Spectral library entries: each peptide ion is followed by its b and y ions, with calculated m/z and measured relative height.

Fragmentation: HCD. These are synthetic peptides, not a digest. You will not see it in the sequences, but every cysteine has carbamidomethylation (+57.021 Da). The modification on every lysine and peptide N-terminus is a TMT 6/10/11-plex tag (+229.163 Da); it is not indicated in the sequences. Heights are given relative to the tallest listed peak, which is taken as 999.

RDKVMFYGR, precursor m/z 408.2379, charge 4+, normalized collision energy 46
175.12, int 999 = y1
193.64, int 270 = b1++
232.14, int 480 = y2
251.15, int 470 = b2++
286.86, int 90 = b3+++
319.88, int 70 = b4+++
395.20, int 629 = y3
429.78, int 110 = b3++
479.32, int 60 = b4++
501.30, int 490 = b2
542.27, int 529 = y4
673.31, int 360 = y5
772.38, int 100 = y6

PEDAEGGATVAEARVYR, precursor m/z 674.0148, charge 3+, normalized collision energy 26
175.12, int 642 = y1
332.70, int 642 = y5++
338.18, int 71 = y2
437.25, int 143 = y3
456.27, int 214 = b2
482.27, int 71 = y8++
571.29, int 714 = b3
625.34, int 428 = y12++
642.33, int 357 = b4
664.39, int 143 = y5
689.86, int 71 = y13++
725.38, int 999 = y14++
771.37, int 357 = b5
782.89, int 214 = y15++
792.40, int 143 = b14++
828.39, int 214 = b6
841.93, int 71 = b15++
864.47, int 143 = y7
885.42, int 571 = b7
923.46, int 500 = b16++
956.45, int 357 = b8
1057.50, int 285 = b9
1249.66, int 71 = y12
1356.65, int 71 = b12

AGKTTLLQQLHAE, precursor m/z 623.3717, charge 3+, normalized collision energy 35
148.06, int 10 = y1
219.10, int 40 = y2
301.21, int 10 = b1
356.16, int 290 = y3
408.77, int 20 = b4++
459.29, int 80 = b5++
469.24, int 30 = y4
515.84, int 390 = b6++
572.38, int 410 = b7++
597.30, int 10 = y5
636.41, int 559 = b8++
700.44, int 999 = b9++
756.98, int 450 = b10++
784.45, int 20 = y12++
1143.75, int 10 = b7
1271.81, int 10 = b8

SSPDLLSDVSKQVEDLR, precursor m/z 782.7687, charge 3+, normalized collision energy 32
175.12, int 100 = y1
288.20, int 999 = y2
317.20, int 50 = b1
403.23, int 40 = y3
404.23, int 80 = b2
532.27, int 10 = y4
602.35, int 20 = y8++
616.31, int 170 = b4
631.34, int 10 = y5
651.88, int 240 = y9++
709.40, int 20 = y10++
729.40, int 70 = b5
752.91, int 20 = y11++
759.40, int 20 = y6
794.45, int 40 = b11++
809.45, int 10 = y12++
842.48, int 40 = b6
858.48, int 40 = b12++
866.00, int 100 = y13++
908.02, int 30 = b13++
929.51, int 10 = b7
972.04, int 60 = y15++
972.54, int 110 = b14++
1015.55, int 60 = y16++
1030.05, int 719 = b15++
1044.54, int 120 = b8
1086.59, int 50 = b16++
1143.61, int 10 = b9
1203.69, int 20 = y8

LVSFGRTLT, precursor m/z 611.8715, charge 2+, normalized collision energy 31
120.07, int 50 = y1
233.15, int 90 = y2
334.20, int 10 = y3
343.25, int 729 = b1
442.32, int 440 = b2
445.28, int 709 = b6++
490.30, int 20 = y4
495.80, int 420 = b7++
529.35, int 300 = b3
547.32, int 100 = y5
552.34, int 999 = b8++
676.42, int 250 = b4
694.39, int 130 = y6
733.44, int 200 = b5
781.42, int 559 = y7
880.49, int 839 = y8

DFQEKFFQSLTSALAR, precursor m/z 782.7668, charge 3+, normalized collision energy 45
175.12, int 979 = y1
246.16, int 150 = y2
345.20, int 999 = b1
359.24, int 80 = y3
430.28, int 120 = y4
492.27, int 330 = b2
517.31, int 160 = y5
553.82, int 450 = b5++
618.36, int 180 = y6
620.32, int 450 = b3
627.35, int 400 = b6++
700.88, int 250 = b7++
731.44, int 110 = y7
749.37, int 430 = b4
764.91, int 300 = b8++
808.43, int 230 = b9++
818.47, int 250 = y8
863.99, int 10 = y13++
864.97, int 50 = b10++
915.50, int 40 = b11++
946.53, int 160 = y9
1001.55, int 20 = y15++
1093.60, int 180 = y10
1106.62, int 30 = b5
1240.67, int 160 = y11
1253.69, int 30 = b6
1400.76, int 20 = b7

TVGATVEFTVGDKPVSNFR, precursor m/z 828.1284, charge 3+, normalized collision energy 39
175.12, int 190 = y1
322.19, int 70 = y2
331.22, int 340 = b1
430.29, int 190 = b2
436.23, int 40 = y3
487.31, int 150 = b3
523.26, int 80 = y4
538.82, int 999 = y7++
558.34, int 280 = b4
596.34, int 20 = y8++
624.85, int 130 = y9++
659.39, int 400 = b5
674.38, int 70 = y10++
719.38, int 330 = y6
724.91, int 60 = y11++
758.46, int 230 = b6
798.44, int 90 = y12++
862.96, int 50 = y13++
882.50, int 100 = b13++
887.50, int 410 = b7
963.02, int 50 = y15++
980.56, int 30 = b15++
998.54, int 60 = y16++
1027.05, int 80 = y17++
1034.57, int 100 = b8
1076.64, int 260 = y7
1135.62, int 60 = b9
1154.63, int 60 = b18++
1191.67, int 60 = y8
1248.69, int 180 = y9
1291.71, int 30 = b11
1347.76, int 60 = y10
1406.74, int 100 = b12
1448.81, int 60 = y11
1595.87, int 30 = y12
1724.92, int 40 = y13

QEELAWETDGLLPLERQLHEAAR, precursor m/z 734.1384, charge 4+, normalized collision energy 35
175.12, int 172 = y1
317.19, int 103 = y3
358.23, int 69 = b1
440.58, int 69 = y11+++
487.27, int 69 = b2
490.77, int 103 = y8++
583.29, int 34 = y5
616.31, int 482 = b3
660.36, int 517 = y11++
716.90, int 207 = y12++
729.40, int 551 = b4
773.45, int 138 = y13++
800.44, int 999 = b5
801.96, int 792 = y14++
859.47, int 379 = y15++
909.99, int 620 = y16++
974.52, int 344 = y17++
986.51, int 207 = b6
1067.56, int 138 = y18++
1103.07, int 69 = y19++
1115.56, int 69 = b7

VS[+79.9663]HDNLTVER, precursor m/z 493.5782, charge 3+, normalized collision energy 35
175.12, int 340 = y1
252.64, int 10 = y4++
304.16, int 110 = y2
317.15, int 60 = b3++
329.24, int 80 = b1
403.23, int 380 = y3
431.69, int 170 = b5++
488.23, int 40 = b6++
492.25, int 10 = y8++
496.24, int 10 = b2
504.28, int 999 = y4
617.36, int 330 = y5
731.40, int 310 = y6
846.43, int 170 = y7

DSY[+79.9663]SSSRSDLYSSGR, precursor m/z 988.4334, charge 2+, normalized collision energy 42
175.12, int 430 = y1
232.14, int 160 = y2
319.17, int 180 = y3
345.20, int 649 = b1
406.20, int 210 = y4
432.23, int 240 = b2
520.76, int 30 = y9++
564.28, int 40 = y10++
569.27, int 220 = y5
607.79, int 150 = y11++
647.76, int 200 = b9++
651.31, int 50 = y12++
675.26, int 60 = b3
682.35, int 999 = y6
797.38, int 140 = y7
816.34, int 200 = y14++
849.32, int 70 = b5
884.41, int 190 = y8
901.38, int 60 = b14++
936.35, int 40 = b6
1294.52, int 70 = b9

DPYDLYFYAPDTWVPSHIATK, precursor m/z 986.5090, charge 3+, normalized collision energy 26
345.20, int 130 = b1
376.28, int 140 = y1
399.76, int 80 = y5++
477.32, int 60 = y2
491.80, int 849 = y7++
541.33, int 220 = y8++
548.36, int 210 = y3
634.37, int 50 = y9++
661.44, int 130 = y4
684.90, int 170 = y10++
720.34, int 130 = b4
790.94, int 400 = y12++
798.50, int 80 = y5
826.45, int 140 = y13++
833.42, int 100 = b5
981.52, int 130 = y15++
982.59, int 999 = y7
996.49, int 140 = b6
1081.66, int 120 = y8
1119.59, int 90 = y17++
1143.56, int 150 = b7
1205.58, int 60 = b18++
1306.62, int 120 = b8
1377.66, int 390 = b9
1580.86, int 60 = y12

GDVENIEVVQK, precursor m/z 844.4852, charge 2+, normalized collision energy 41
287.19, int 60 = b1
376.28, int 549 = y1
402.22, int 999 = b2
501.29, int 210 = b3
504.33, int 440 = y2
603.40, int 280 = y3
630.33, int 330 = b4
702.47, int 180 = y4
744.37, int 749 = b5
831.51, int 160 = y5
857.46, int 310 = b6
986.50, int 639 = b7
1085.57, int 240 = b8
1184.64, int 70 = b9